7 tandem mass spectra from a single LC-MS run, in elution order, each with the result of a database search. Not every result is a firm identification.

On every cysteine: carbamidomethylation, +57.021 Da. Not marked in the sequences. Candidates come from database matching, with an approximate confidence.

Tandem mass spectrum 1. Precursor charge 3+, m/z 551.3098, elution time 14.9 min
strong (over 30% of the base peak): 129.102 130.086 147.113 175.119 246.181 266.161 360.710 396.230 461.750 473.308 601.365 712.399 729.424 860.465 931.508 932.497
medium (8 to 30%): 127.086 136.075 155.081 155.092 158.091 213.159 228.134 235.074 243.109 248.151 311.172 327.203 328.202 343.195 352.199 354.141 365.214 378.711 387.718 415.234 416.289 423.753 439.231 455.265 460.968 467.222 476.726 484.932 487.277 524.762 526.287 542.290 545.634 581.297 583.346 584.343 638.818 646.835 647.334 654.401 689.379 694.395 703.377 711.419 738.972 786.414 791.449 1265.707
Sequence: HKKPTQAMQQGGIVK at M+1, confident, 99%
PTMs: none | Bond coverage: 10 of 14 | Observed mass: 1650.908 Da (M+1 peak) | Order taken from the database: H1-K2, K3-Q6
Annotation:
129.102 → y1-H2O
130.086 → y1-NH3
147.113 → y1
213.159 → internal IV
228.134 → internal GGI
243.109 → internal QGG
246.181 → y2
248.151 → b2-H2O
266.161 → b2
327.203 → internal KPT
352.199 → b6-NH3²⁺
360.710 → b6²⁺
365.214 → y7²⁺
387.718 → b7-NH3²⁺
396.230 → b7²⁺
416.289 → y4
461.750 → b8²⁺
473.308 → y5
581.297 → b10-NH3²⁺
584.343 → y6-NH3
601.365 → y6
646.835 → b12²⁺
647.334 → b12²⁺ 13C
703.377 → b13²⁺
712.399 → y7-NH3
729.424 → y7
791.449 → b7
860.465 → y8
931.508 → y9

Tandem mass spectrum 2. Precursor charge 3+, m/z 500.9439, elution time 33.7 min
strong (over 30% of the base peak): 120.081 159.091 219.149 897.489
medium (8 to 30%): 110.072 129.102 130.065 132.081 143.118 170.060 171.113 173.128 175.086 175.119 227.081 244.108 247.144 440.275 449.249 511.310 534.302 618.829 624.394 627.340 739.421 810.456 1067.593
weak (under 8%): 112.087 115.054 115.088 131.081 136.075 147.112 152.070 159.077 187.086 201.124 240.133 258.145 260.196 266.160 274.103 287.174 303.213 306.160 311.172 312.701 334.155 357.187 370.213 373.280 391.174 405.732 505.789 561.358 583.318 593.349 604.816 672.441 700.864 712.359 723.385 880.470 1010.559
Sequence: VFWGLSADLAHKR at M+1, confident, 99%
PTMs: none | Bond coverage: 11 of 12 | Observed mass: 1499.810 Da (M+1 peak) | Order taken from the database: V1-F2
Annotation:
110.072 → immonium H
112.087 → immonium R-NH3
120.081 → immonium F
131.081 → internal SA-CO
143.118 → internal GL-CO
159.077 → internal SA
159.091 → immonium W
171.113 → internal GL
173.128 → internal LS-CO
175.119 → y1
201.124 → internal LS
219.149 → a2
240.133 → internal GLS-H2O
244.108 → internal WG
247.144 → b2
258.145 → internal GLS
266.160 → internal HK
274.103 → internal SAD
303.213 → y2
306.160 → internal FW-CO
312.701 → y5²⁺
334.155 → internal FW
370.213 → y6²⁺
391.174 → internal FWG
405.732 → y7²⁺
440.275 → y3
449.249 → y8²⁺
505.789 → y9²⁺
511.310 → y4
534.302 → y10²⁺
618.829 → y11-NH3²⁺
624.394 → y5
627.340 → y11²⁺
739.421 → y6
810.456 → y7
880.470 → y8-NH3
897.489 → y8
1067.593 → y10

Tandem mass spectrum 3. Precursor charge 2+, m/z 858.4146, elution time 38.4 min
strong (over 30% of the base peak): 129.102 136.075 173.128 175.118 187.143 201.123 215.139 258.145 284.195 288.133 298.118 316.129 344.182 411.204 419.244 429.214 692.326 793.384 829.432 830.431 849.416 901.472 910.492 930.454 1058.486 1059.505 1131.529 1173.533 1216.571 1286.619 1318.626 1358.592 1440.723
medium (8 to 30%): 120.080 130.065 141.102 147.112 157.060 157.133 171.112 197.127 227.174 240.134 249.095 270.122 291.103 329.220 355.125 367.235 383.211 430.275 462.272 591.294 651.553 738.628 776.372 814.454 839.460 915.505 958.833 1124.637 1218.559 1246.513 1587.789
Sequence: EWLLDQHTTGDMIR at M+1, confident, 99%
PTMs: none | Bond coverage: 10 of 13 | Observed mass: 1714.815 Da (M+1 peak) | Order taken from the database: E1-W2, G10-D11, M12-I13
Annotation:
175.118 → y1
288.133 → a2
298.118 → b2-H2O
316.129 → b2
411.204 → b3-H2O
419.244 → y3
429.214 → b3
591.294 → y5
692.326 → y6
776.372 → y7-NH3
793.384 → y7
849.416 → precursor-NH3²⁺
930.454 → y8
1058.486 → y9
1173.533 → y10
1286.619 → y11

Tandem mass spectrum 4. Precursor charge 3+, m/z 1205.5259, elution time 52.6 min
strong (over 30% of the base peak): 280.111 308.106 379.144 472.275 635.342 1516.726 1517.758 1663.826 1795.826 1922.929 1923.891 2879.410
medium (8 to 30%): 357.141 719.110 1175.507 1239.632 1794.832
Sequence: CFASDTAM[+15.9949]ECTTEAVQMFGGYGYIRDYPVEK at M+2, fairly confident, 85%
PTMs: oxidation on M8 | Bond coverage: 9 of 30 | Observed mass: 3613.556 Da (M+2 peak) | Order taken from the database: C1-F2, S4-V15, G19-Y21, G22-D26, P28-K31
Annotation:
280.111 → a2
308.106 → b2
379.144 → b3
472.275 → y4
635.342 → y5
1239.632 → y10
1516.726 → y13
1663.826 → y14
1794.832 → y15
1795.826 → y15 13C
1922.929 → y16

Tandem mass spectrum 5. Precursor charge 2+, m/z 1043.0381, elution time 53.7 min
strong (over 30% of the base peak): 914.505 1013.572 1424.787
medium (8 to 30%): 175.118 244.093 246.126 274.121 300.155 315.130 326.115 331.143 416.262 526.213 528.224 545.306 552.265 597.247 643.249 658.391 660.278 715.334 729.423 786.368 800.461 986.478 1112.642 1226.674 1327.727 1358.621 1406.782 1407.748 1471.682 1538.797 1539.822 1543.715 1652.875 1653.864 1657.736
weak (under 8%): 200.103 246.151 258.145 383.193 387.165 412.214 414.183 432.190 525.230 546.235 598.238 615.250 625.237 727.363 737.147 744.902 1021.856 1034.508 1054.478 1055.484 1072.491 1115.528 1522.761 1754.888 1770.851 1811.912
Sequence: CLGTNNPTNVVNAAIEGLAR at M+1, confident, 99%
PTMs: only the fixed ones | Bond coverage: 16 of 19 | Observed mass: 2084.062 Da (M+1 peak) | Order taken from the database: C1-L2, G17-A19
Annotation:
175.118 → y1
246.126 → a2
274.121 → b2
300.155 → internal IEG
331.143 → b3
414.183 → b4-H2O
416.262 → y4
432.190 → b4
528.224 → b5-H2O
545.306 → y5
546.235 → b5
643.249 → b6-NH3
658.391 → y6
660.278 → b6
729.423 → y7
800.461 → y8
914.505 → y9
1013.572 → y10
1112.642 → y11
1226.674 → y12
1327.727 → y13
1406.782 → y14-H2O
1407.748 → y14-NH3
1424.787 → y14
1652.875 → y16
1653.864 → y16 13C

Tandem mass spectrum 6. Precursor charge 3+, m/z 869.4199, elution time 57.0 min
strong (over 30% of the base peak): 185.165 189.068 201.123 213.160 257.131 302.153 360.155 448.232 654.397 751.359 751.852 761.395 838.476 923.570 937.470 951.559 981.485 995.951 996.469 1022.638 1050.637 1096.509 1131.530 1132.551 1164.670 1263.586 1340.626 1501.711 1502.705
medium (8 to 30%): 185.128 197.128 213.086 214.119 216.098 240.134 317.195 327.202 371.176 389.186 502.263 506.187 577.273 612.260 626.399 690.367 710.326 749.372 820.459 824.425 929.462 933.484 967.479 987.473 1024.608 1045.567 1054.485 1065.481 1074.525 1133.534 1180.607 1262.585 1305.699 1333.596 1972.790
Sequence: GMILSLGSQTDPAAMGHNLFDCLR at M+2, leaning, 80% / GMILSLGSQ[+0.9840]TDPAAMGHNLFDCLR at M+1, doubtful, 10%
Observed mass: 2605.238 Da (M+2 peak)
Annotation (first sequence):
189.068 → b2
240.134 → internal PAA
302.153 → b3
371.176 → internal PAAM
448.232 → y3
502.263 → b5
710.326 → y5
751.359 → y13²⁺
937.470 → y7
1074.525 → y8
1131.530 → y9
1262.585 → y10
1263.586 → y10 13C
1333.596 → y11
1501.711 → y13
1502.705 → y13 13C

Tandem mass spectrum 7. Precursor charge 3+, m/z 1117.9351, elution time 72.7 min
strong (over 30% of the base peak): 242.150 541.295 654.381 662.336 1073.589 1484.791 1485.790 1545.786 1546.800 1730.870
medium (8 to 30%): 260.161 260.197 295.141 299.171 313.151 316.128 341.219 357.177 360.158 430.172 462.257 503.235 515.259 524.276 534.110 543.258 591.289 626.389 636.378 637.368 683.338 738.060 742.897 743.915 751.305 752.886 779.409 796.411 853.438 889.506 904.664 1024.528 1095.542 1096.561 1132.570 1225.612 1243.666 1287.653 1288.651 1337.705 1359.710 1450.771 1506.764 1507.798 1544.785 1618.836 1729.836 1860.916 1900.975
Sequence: QIVAEIPDGATLQLGIGGMPNTVGQLIAESDLK at M+3, tentative, 60% / QIVAEIPDGATLQ[+0.9840]LGIGGMPNTVGQLIAESDLK at M+2, doubtful, 20% / QIVAEIPDGATLQLGIGGMPN[+0.9840]TVGQLIAESDLK at M+2, doubtful, 5%
Observed mass: 3350.783 Da (M+3 peak)
Annotation (first sequence):
242.150 → b2
260.197 → y2
295.141 → internal PNT-H2O
299.171 → internal QLG
313.151 → internal PNT
341.219 → b3
462.257 → y4
524.276 → b5-NH3
541.295 → b5
591.289 → y5
626.389 → a6
636.378 → b6-H2O
654.381 → b6
662.336 → y6
742.897 → y14²⁺
1073.589 → y10
1484.791 → y14
1485.790 → y14 13C
1545.786 → y31-NH3²⁺

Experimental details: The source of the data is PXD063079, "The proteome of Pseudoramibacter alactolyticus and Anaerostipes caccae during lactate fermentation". Species listed for the study: Anaerostipes caccae and Pseudoramibacter alactolyticus. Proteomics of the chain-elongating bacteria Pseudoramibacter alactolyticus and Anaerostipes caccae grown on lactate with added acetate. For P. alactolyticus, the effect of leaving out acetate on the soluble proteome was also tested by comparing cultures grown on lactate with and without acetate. Sample details: material: cells; time: mid-exponential phase. The sample was digested using trypsin. How were the spectra acquired? On Q Exactive, using HCD.